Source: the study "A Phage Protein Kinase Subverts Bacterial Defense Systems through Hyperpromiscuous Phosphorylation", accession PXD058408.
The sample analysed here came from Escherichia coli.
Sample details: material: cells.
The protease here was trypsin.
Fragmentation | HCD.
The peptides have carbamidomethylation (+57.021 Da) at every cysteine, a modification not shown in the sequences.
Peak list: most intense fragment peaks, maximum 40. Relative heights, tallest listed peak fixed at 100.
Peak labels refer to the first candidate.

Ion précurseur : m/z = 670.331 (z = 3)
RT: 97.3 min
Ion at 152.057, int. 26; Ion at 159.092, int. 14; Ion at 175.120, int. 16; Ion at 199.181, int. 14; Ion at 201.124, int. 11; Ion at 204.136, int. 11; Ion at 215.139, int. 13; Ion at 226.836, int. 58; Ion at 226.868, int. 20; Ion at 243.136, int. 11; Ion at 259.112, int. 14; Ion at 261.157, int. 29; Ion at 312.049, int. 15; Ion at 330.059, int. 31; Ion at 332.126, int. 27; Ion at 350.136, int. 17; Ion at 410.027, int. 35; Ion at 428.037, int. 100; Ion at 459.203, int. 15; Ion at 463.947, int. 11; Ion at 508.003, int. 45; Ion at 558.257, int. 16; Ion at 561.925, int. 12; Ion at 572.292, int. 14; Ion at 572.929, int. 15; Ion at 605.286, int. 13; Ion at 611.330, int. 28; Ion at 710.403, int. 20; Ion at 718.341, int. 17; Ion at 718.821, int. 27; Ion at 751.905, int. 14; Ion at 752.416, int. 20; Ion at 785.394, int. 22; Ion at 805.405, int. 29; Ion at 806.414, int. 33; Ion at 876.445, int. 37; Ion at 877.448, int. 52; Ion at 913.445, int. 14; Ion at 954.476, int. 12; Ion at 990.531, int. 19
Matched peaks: y7 = 785.394, y8 +Q = 913.445, b5 = 611.330, b6 +V = 710.403, b8 +ED = 954.476
Peptide matches:
1) HNLFVVEDAAQGVMSTYK	probable, 90%
Theoretical neutral mass: 2007.9724 Da | Intensity explained: 10% | Cleavages seen: 5 of 17 | Order taken from the database: H1-V5, E7-D8, G12-K18